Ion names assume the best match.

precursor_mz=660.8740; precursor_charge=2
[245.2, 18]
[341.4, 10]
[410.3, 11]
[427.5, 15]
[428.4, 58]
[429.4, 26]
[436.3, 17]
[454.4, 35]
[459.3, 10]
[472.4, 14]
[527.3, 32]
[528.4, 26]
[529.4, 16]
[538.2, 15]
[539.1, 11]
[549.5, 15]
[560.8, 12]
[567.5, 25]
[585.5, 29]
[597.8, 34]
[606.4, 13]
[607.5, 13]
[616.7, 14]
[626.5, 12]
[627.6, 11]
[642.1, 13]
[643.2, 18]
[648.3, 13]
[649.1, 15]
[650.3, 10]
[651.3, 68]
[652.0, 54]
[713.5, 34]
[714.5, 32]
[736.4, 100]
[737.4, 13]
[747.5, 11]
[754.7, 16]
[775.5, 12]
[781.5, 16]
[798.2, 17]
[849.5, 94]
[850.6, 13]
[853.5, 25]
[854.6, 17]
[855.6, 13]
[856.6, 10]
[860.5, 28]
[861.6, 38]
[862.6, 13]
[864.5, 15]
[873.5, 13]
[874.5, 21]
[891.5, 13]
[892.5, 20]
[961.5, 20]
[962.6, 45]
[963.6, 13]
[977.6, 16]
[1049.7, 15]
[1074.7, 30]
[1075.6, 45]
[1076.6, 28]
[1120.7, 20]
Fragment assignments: {"y6": 736.4, "y7 +L": 849.5, "y8 +I": 962.6, "y9 +S": 1049.7, "y10 +A": 1120.7, "b5": 472.4, "b6 +L": 585.5, "b5-H2O": 454.4, "b6-H2O": 567.5, "p-H2O²⁺": 652.0, "y6 isotope": 737.4, "y7 isotope": 850.6, "y8 isotope": 963.6}
Top candidate: SIASILPTDIYK
Estimated confidence: 99%
Next best: none close
Modified residues: none; Elemental formula: C61H101N13O19; Error: -0.2 ppm; Intensity explained: 31%; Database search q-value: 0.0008; Neutral mass: 1319.733 Da

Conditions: Species in the dataset: Bathymodiolus thermophilus and Bathymodiolus azoricus. The sample: material: gill tissue. The sample was digested using trypsin. MS2 resolution: low (0.5 m/z tolerance).